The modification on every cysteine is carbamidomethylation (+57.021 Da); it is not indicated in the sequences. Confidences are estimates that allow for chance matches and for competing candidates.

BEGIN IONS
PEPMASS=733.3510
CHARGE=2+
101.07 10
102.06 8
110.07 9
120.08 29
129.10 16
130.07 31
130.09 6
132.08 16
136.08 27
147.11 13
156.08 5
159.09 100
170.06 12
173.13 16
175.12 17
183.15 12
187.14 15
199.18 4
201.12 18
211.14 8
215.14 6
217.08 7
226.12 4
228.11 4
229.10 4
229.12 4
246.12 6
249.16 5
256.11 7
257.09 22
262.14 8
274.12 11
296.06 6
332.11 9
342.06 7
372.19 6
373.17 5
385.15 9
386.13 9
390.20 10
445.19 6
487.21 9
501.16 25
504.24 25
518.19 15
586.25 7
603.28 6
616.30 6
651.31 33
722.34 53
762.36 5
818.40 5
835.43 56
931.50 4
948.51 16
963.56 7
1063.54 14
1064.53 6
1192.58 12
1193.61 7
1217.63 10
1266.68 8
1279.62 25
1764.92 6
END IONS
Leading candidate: WSEDILAFNQDK
Reliability: very high
Next best: none in contention
PTMs: none | Formula: C66H96N16O22 | Error: -0.7 ppm | Backbone bonds with an ion: 11 of 11 | Source protein: Peroxiredoxin-6 (prdx6, Q6PBK9) | Location: 81-92 | Species: Danio rerio | Observed mass: 1464.687 Da | Residues the ladder does not order: none
Peak identities:
147.11	y1
262.14	y2
390.20	y3
504.24	y4
651.31	y5
722.34	y6
835.43	y7
948.51	y8
1063.54	y9
1192.58	y10
1279.62	y11
274.12	b2
518.19	b4
129.10	y1-H2O
130.09	y1-NH3
372.19	y3-H2O
373.17	y3-NH3
487.21	y4-NH3
818.40	y7-NH3
931.50	y8-NH3
256.11	b2-H2O
385.15	b3-H2O
246.12	a2
201.12	int DI-CO
217.08	int SE
229.12	int DI
332.11	int SED
445.19	int SEDI
101.07	imm Q
102.06	imm E
120.08	imm F
159.09	imm W

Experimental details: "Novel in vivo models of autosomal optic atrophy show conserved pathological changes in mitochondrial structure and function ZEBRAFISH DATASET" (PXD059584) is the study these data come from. Organism: Danio rerio. Sample conditions: material: larval heads. Proteolysis: trypsin. The instrument used was Q Exactive. Multiply charged fragments may be listed at their singly charged m/z, since the data were charge-deconvoluted.